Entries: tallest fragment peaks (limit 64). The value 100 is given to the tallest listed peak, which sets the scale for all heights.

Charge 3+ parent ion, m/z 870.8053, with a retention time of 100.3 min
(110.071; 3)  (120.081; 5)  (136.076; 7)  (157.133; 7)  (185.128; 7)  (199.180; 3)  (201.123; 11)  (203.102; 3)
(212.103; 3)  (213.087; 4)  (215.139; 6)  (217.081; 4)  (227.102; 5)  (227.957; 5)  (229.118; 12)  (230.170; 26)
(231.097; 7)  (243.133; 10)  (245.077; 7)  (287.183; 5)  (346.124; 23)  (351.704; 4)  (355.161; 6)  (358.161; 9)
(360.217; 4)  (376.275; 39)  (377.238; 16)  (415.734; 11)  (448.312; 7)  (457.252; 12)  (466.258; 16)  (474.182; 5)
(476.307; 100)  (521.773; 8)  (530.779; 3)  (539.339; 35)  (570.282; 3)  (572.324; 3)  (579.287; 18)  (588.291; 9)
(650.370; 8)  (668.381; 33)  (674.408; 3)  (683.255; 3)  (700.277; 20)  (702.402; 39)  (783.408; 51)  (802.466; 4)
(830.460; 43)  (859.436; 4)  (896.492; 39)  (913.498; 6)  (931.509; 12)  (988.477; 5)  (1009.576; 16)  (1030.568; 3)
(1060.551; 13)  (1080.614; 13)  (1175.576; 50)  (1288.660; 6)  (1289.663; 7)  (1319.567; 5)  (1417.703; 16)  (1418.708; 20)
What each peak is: {"y1": 376.275, "y2": 539.339, "y3": 668.381, "y4": 783.408, "y5": 896.492, "y6": 1009.576, "y7": 1080.614, "b1": 377.238, "b2": 476.307, "b4": 702.402, "b5": 830.460, "b6": 931.509, "b7": 1060.551, "b8": 1175.576, "b9": 1288.660, "b10": 1417.703, "y3-H2O": 650.370, "b6-H2O": 913.498, "a2": 448.312, "a4": 674.408, "a5": 802.466, "int. IA-CO": 157.133, "int. IA": 185.128, "int. DL-CO": 201.123, "int. TE-CO": 203.102, "int. TE-H2O": 213.087, "int. LE-CO": 215.139, "int. ED-CO": 217.081, "int. PE": 227.102, "int. DL": 229.118, "int. TE": 231.097, "int. LE": 243.133, "int. ED": 245.077, "int. TED": 346.124, "int. PEQ": 355.161, "int. EDL": 358.161, "int. QTED": 474.182, "int. PEQTED": 700.277, "immonium F": 120.081, "immonium Y": 136.076, "cleaved tag": 230.170, "b9 M+1": 1289.663, "b10 M+1": 1418.708}
Suggested sequence: [TMT6plex]-FVPEQTEDLEIAILDEYK[TMT6plex] - 0.99
Molecular formula: C114[13C]8H190N22[15N]2O38 | Theoretical neutral mass: 2609.3882 Da | Mass error: +2.2 ppm | Share of listed intensity explained: 85% | Protein match: Moesin/ezrin/radixin homolog 1 (yrt, Q9VFU8) | Position in protein: 204-221 | Organism: Drosophila melanogaster | Precursor neutral mass: 2609.394 Da

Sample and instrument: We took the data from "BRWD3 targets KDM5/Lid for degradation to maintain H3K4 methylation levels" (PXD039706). Sample origin: Drosophila melanogaster. For digestion, trypsin was used. Acquired on Orbitrap Fusion with HCD.